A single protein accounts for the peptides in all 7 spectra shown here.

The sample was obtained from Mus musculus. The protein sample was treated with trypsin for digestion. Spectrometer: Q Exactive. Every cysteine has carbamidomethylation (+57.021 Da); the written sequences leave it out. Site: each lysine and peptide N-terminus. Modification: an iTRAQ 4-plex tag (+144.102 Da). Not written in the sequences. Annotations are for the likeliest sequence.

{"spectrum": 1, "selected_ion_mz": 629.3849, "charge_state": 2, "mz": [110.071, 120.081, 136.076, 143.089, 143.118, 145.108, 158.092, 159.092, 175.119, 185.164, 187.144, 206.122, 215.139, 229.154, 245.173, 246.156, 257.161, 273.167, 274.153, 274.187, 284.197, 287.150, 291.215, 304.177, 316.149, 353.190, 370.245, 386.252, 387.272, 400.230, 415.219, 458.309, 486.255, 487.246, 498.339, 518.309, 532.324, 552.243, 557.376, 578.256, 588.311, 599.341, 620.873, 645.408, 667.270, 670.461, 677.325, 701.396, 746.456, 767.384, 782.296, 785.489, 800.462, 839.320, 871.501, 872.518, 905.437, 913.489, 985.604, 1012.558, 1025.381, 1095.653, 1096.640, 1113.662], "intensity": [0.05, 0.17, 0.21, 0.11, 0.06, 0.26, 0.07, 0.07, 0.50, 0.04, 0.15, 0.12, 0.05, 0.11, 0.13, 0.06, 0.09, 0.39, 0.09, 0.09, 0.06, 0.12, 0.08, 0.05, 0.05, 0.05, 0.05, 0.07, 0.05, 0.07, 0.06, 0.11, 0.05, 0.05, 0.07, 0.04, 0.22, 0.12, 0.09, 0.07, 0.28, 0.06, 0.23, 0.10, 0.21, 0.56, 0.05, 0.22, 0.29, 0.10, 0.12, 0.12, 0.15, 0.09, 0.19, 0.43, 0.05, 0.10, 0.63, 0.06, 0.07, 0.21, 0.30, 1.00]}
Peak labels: cleaved tag (145.108); y1-NH3 (158.092); y1 (175.119); a1 (245.173); y2-NH3 (257.161); b1 (273.167); y2 (274.187); internal LVA (284.197); internal LSD (316.149); y3-NH3 (370.245); b2 (386.252); y3 (387.272); internal SDLV (415.219); y4 (458.309); y5 (557.376); b4 (588.311); precursor-NH3^2 (620.873); y6 (670.461); b5 (701.396); y7 (785.489); b6 (800.462); b7 (871.501); y8 (872.518); y9 (985.604)
Candidate: QLSDLVALVR - high, 99%

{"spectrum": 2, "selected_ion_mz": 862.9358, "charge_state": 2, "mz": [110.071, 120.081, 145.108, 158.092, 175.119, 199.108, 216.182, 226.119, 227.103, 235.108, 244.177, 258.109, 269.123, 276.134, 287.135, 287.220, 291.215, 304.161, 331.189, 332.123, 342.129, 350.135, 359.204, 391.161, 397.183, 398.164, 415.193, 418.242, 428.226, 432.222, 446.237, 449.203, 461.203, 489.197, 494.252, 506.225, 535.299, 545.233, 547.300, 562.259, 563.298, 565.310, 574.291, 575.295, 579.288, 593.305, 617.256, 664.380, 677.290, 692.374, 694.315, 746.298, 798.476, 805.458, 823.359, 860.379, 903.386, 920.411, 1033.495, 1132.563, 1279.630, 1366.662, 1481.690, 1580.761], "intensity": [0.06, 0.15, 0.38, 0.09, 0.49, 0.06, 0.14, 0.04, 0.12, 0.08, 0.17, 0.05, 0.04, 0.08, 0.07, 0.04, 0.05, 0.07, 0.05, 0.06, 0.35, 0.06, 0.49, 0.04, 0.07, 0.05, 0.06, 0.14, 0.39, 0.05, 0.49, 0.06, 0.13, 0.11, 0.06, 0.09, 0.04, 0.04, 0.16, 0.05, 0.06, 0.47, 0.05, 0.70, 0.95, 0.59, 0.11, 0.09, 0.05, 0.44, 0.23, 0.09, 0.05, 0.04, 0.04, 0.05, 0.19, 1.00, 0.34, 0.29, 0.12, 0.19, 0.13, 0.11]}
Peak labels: imm(F) (120.081); cleaved tag (145.108); y1-NH3 (158.092); y1 (175.119); internal PE-CO (199.108); a1 (216.182); internal PE (227.103); internal SF (235.108); b1 (244.177); internal QE (258.109); internal FQ (276.134); y2-NH3 (287.135); y2 (304.161); internal DSF-H2O (332.123); internal PED (342.129); internal DSF (350.135); b2 (359.204); internal DFQ (391.161); y3-NH3 (415.193); a3 (418.242); b3-H2O (428.226); y3 (432.222); b3 (446.237); internal DSFV (449.203); internal PEDF (489.197); y4-NH3 (562.259); a4 (565.310); b4-H2O (575.295); y4 (579.288); b4 (593.305); internal PEDFQ (617.256); a5 (664.380); y5-NH3 (677.290); b5 (692.374); y5 (694.315); internal PEDFQE (746.298); b6 (805.458); y6 (823.359); y7-NH3 (903.386); y7 (920.411); y8 (1033.495); y9 (1132.563); y10 (1279.630); y11 (1366.662); y12 (1481.690)
Candidate: VDSFVIPEDFQER - high, 99%

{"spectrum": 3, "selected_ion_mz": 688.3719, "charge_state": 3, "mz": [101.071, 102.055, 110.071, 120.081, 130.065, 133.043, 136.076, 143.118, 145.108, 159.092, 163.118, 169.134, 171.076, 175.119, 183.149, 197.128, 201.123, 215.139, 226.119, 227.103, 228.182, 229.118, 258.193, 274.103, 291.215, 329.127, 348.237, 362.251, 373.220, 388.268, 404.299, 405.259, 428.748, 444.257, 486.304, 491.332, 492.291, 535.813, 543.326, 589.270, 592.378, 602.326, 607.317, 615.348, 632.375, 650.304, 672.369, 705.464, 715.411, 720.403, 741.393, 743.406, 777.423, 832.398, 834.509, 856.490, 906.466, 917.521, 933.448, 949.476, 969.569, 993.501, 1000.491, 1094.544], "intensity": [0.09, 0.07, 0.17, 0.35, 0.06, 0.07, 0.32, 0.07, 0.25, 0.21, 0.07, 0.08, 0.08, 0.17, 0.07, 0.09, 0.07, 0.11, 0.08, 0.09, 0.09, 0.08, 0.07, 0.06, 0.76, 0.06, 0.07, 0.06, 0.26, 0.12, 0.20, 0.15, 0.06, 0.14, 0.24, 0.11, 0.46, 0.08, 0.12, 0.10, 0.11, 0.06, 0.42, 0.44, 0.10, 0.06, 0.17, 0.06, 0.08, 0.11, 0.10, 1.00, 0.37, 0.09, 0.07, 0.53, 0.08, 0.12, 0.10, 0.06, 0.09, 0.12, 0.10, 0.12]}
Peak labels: imm(Q) (101.071); imm(E) (102.055); cleaved tag (145.108); internal LT-H2O (197.128); internal DI-CO (201.123); internal LT (215.139); internal DI (229.118); b1 (258.193); internal SEG (274.103); y1 (291.215); b2 (373.220); y2 (405.259); b3 (486.304); y3 (492.291); y4 (607.317); b4 (615.348); a5 (715.411); y5 (720.403); b5 (743.406); y6 (777.423); b6 (856.490); y7 (906.466); b7 (969.569); y8 (993.501); y9 (1094.544)
Candidate: LDIEQLLTSEGIDSNK - high, 99%

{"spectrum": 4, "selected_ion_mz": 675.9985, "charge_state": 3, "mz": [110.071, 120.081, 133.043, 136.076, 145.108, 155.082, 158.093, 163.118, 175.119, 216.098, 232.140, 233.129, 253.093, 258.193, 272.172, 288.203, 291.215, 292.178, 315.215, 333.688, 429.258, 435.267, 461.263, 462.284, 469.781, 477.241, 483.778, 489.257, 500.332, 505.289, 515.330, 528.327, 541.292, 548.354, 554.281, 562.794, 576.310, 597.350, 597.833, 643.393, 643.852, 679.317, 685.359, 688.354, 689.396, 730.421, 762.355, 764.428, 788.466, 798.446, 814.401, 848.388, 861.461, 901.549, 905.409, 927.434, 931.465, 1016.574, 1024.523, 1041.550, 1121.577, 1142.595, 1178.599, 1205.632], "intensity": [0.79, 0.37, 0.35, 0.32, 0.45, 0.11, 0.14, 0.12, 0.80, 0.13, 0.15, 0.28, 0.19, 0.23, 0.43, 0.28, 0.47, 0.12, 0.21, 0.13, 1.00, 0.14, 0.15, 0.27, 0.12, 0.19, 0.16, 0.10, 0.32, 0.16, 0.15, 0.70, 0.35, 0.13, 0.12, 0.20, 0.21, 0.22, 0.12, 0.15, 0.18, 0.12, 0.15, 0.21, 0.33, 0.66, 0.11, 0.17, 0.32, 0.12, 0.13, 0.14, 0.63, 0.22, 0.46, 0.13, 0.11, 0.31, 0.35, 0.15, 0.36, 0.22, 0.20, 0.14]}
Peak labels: imm(C(cam)) (133.043); imm(Y) (136.076); cleaved tag (145.108); internal GP (155.082); y1-NH3 (158.093); y1 (175.119); internal SQ (216.098); b1 (258.193); y2 (288.203); b2 (315.215); b3 (429.258); a4 (500.332); y4 (515.330); b4 (528.327); y5 (643.393); b5 (688.354); y6 (730.421); b6 (848.388); y7 (861.461); b7 (905.409); y8 (1024.523); y9 (1121.577); y10 (1178.599)
Candidate: LGNVCCGPYMSQNLIR - high, 99%

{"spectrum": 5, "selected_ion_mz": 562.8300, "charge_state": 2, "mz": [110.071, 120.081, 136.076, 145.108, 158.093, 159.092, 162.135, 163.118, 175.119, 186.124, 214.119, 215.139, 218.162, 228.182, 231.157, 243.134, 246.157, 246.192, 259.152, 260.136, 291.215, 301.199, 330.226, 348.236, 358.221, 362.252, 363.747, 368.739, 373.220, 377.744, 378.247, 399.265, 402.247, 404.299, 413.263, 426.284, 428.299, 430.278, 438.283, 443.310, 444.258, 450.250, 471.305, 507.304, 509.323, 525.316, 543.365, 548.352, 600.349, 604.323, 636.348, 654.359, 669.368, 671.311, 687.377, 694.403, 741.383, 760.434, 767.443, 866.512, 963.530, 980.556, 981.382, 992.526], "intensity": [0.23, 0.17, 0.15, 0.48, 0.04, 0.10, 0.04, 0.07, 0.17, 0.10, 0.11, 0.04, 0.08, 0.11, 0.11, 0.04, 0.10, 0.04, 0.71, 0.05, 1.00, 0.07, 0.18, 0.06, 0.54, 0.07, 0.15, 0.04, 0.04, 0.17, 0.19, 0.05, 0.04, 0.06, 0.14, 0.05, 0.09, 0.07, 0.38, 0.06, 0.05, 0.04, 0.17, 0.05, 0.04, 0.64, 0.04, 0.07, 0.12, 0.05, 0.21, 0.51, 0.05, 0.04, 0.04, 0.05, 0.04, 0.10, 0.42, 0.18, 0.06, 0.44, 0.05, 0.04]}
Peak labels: imm(F) (120.081); cleaved tag (145.108); internal IE-CO (215.139); a1 (231.157); internal IE (243.134); b1 (259.152); y1 (291.215); a2 (330.226); b2 (358.221); y2 (438.283); a3 (443.310); b3 (471.305); y3-H2O (507.304); y3 (525.316); b4 (600.349); y4-H2O (636.348); y4 (654.359); b5-H2O (669.368); b5 (687.377); y5 (767.443); y6 (866.512)
Candidate: NVIESFK - high, 99%

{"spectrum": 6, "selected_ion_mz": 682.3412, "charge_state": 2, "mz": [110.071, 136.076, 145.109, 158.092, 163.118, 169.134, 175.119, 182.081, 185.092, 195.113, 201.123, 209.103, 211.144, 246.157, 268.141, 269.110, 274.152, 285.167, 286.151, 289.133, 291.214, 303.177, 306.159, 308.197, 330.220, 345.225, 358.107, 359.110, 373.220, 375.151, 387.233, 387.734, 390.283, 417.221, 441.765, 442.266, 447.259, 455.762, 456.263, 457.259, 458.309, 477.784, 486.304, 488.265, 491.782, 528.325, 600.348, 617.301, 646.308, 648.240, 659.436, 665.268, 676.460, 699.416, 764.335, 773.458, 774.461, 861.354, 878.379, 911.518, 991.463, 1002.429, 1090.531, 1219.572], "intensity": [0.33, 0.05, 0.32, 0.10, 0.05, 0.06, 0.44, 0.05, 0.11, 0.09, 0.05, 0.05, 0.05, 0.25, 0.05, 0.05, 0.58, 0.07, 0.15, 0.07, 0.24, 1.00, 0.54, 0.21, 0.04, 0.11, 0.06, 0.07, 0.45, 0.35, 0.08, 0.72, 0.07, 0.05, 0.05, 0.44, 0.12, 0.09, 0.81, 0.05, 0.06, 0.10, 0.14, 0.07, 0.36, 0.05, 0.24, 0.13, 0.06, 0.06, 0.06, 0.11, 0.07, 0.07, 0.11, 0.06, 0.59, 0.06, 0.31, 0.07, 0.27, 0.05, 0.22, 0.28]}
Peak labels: cleaved tag (145.109); y1-NH3 (158.092); y1 (175.119); a1 (246.157); b1 (274.152); y2-H2O (285.167); y2-NH3 (286.151); y2 (303.177); a2 (345.225); b2 (373.220); a3 (458.309); b3 (486.304); b4 (600.348); y5-NH3 (648.240); y5 (665.268); b5 (699.416); y6 (764.335); y7-NH3 (861.354); y7 (878.379); y8 (991.463); y9 (1090.531)
Candidate: EVINVCSDQR - high, 99%

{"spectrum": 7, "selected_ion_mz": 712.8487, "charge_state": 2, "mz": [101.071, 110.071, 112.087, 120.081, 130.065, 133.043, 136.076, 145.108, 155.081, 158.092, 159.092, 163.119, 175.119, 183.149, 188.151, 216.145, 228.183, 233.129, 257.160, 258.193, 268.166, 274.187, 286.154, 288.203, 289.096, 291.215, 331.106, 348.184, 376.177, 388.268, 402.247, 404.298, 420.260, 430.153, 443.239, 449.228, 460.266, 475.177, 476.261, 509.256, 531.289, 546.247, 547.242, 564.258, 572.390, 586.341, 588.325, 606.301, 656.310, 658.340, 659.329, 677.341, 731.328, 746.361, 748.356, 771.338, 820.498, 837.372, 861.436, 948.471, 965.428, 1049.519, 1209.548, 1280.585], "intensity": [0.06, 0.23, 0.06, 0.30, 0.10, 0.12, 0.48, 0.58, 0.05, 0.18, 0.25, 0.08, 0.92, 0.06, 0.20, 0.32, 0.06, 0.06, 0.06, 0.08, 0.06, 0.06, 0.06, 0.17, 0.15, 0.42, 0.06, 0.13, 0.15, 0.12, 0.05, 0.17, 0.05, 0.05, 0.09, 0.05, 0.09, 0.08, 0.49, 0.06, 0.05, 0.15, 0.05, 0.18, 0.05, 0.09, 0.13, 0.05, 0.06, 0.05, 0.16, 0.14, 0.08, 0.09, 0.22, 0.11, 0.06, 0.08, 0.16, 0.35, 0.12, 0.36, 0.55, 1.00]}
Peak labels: imm(Q) (101.071); imm(R-NH3) (112.087); imm(C(cam)) (133.043); cleaved tag (145.108); y1-NH3 (158.092); imm(W) (159.092); y1 (175.119); a1 (188.151); b1 (216.145); y2-NH3 (257.160); y2 (274.187); internal WV (286.154); internal CQ (289.096); a2 (348.184); b2 (376.177); y3-NH3 (443.239); a3 (449.228); y3 (460.266); internal CQW (475.177); b4-H2O (546.247); b4 (564.258); y4 (588.325); b5-H2O (659.329); b5 (677.341); y5-NH3 (731.328); y5 (748.356); b6 (837.372); y6 (861.436); y7 (948.471); b7 (965.428); y8 (1049.519); y9 (1209.548)
Candidate: ACTSICQWVR - high, 99%

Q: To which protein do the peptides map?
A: Dynein axonemal heavy chain 1 (Dnah1, E9Q8T7).